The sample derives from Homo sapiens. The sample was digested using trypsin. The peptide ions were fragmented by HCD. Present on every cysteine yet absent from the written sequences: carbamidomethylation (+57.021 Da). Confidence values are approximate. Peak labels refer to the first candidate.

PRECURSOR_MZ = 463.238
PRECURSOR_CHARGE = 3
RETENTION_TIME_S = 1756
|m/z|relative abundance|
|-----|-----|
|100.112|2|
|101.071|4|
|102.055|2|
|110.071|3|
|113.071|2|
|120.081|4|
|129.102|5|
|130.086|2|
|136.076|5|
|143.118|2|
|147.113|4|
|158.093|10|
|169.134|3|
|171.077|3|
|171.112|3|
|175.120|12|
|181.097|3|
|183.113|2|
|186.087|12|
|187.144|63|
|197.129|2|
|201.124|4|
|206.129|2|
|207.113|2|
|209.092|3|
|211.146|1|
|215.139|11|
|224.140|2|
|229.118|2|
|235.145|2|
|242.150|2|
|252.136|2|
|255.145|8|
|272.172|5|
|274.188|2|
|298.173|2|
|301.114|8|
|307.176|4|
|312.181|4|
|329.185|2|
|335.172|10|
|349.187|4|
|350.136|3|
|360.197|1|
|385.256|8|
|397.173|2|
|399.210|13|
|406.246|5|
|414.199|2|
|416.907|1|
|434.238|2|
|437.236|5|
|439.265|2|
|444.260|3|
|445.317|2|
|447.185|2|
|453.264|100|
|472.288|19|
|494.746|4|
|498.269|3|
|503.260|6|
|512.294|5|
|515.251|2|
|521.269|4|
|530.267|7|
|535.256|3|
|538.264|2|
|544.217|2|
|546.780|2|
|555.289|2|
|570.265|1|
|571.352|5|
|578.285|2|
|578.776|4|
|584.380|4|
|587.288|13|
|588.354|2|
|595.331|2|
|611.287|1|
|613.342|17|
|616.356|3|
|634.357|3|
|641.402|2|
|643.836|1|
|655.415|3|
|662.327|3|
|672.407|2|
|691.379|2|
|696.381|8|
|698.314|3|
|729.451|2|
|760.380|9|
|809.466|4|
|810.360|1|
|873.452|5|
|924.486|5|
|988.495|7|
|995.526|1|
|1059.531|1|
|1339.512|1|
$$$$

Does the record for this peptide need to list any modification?
Yes; oxidation on M7.

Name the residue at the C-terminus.
Arginine, i.e. R.

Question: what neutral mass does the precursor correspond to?
With 1.00728 as the proton mass, (m/z − 1.00728) × 3 = 1386.692 Da.

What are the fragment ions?
| m/z | ion |
|---|---|
| 110.071 | imm. H |
| 158.093 | y1-NH3 |
| 175.120 | y1 |
| 187.144 | a2 |
| 197.129 | b2-H2O |
| 215.139 | b2 |
| 298.173 | y5-H2O++ |
| 301.114 | internal NAD |
| 307.176 | y5++ |
| 312.181 | y2 |
| 329.185 | b3 |
| 399.210 | y3 |
| 414.199 | internal LNAD |
| 437.236 | y7++ |
| 494.746 | y8++ |
| 498.269 | y9-CH4SO++ |
| 512.294 | y4 |
| 515.251 | b5 |
| 521.269 | y9-H2O++ |
| 530.267 | y9++ |
| 555.289 | y10-CH4SO++ |
| 578.285 | y10-H2O++ |
| 578.776 | y10-NH3++ |
| 587.288 | y10++ |
| 595.331 | y5-H2O |
| 613.342 | y5 |
| 643.836 | y11++ |
| 696.381 | y6-CH4SO |
| 760.380 | y6 |
| 809.466 | y7-CH4SO |
| 873.452 | y7 |
| 924.486 | y8-CH4SO |
| 988.495 | y8 |
| 995.526 | y9-CH4SO |
| 1059.531 | y9 |

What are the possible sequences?
TLNADLM(+15.99)TLSHR
How sure: 0.99